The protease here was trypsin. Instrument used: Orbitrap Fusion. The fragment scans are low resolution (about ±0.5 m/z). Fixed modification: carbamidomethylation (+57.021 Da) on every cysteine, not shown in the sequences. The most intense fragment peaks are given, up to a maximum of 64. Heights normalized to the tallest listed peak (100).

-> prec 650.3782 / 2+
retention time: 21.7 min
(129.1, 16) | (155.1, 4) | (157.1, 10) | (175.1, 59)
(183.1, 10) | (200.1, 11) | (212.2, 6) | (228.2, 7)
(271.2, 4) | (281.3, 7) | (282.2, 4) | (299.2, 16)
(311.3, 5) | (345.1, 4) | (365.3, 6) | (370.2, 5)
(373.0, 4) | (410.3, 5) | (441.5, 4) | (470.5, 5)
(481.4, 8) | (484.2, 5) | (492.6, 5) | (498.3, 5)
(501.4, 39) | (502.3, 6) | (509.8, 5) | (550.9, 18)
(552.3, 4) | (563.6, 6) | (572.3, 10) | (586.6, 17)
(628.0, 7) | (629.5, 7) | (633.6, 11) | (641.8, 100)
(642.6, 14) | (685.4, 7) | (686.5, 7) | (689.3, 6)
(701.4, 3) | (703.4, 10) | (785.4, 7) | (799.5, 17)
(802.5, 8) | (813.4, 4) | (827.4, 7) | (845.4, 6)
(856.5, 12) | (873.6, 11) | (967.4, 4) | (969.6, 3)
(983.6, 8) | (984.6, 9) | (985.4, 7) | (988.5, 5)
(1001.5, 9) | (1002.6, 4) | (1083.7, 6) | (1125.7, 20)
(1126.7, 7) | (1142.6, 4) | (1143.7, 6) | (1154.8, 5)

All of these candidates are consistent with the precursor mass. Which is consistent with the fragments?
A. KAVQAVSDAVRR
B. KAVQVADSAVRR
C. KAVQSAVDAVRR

(A)
How many b and y ions does each candidate match? 15 for A, 13 for B and 12 for C.

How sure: 0.99
Fragment annotation:
y1-H2O: 157.1
y1: 175.1
b2-NH3: 183.1
b2: 200.1
a3: 271.2
b3-H2O: 281.3
b3: 299.2
b4-NH3: 410.3
a5: 470.5
b5-NH3: 481.4
b5: 498.3
y4: 501.4
y4 iso1: 502.3
y10++: 550.9
y11++: 586.6
prec-H2O++: 641.8
y6-H2O: 685.4
y6-NH3: 686.5
y6: 703.4
y7-NH3: 785.4
b8: 799.5
y7: 802.5
y8-NH3: 856.5
y8: 873.6
b10: 969.6
y9-H2O: 983.6
y9-NH3: 984.6
y9-NH3 iso1: 985.4
y9: 1001.5
y9 iso1: 1002.6
y10-NH3: 1083.7
b11: 1125.7
b11 iso1: 1126.7